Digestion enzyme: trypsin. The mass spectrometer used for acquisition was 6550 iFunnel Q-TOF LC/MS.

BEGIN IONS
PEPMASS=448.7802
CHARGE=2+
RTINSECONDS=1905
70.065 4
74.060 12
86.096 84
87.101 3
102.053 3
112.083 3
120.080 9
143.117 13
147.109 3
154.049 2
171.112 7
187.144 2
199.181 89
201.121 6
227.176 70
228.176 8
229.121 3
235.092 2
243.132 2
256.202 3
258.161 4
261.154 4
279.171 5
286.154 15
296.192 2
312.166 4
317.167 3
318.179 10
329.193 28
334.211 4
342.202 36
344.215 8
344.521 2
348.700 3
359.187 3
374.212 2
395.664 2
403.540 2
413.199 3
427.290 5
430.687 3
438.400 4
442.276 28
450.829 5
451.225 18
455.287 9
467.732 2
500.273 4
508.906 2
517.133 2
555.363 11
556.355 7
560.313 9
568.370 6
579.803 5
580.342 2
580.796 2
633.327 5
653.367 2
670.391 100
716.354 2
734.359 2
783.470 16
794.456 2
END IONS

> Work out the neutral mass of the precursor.
895.546 Da [(m/z − 1.00728) × 2].

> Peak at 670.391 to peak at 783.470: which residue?
The residue matching the gap of 113.079 is leucine or isoleucine (L/I), residue mass 113.084.

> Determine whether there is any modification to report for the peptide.
None to report.

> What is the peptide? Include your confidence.
ILDIIPGR (confidence 99%)

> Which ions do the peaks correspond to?
* 329.193 = y3
* 442.276 = y4
* 555.363 = y5
* 670.391 = y6
* 783.470 = y7
* 227.176 = b2
* 342.202 = b3
* 455.287 = b4
* 568.370 = b5
* 312.166 = y3-NH3
* 653.367 = y6-NH3
* 199.181 = a2
* 427.290 = a4
* 70.065 = Imm-P
* 86.096 = Imm-L/I
* 87.101 = Imm-L/I 13C

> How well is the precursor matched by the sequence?
The calculated m/z is 448.7818, so the error is -3.6 ppm.

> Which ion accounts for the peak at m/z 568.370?
That's b5 at m/z 568.370, in other words the first 5 residues (ILDII), charge 1+.

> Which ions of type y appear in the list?
y3, y4, y5, y6 and y7.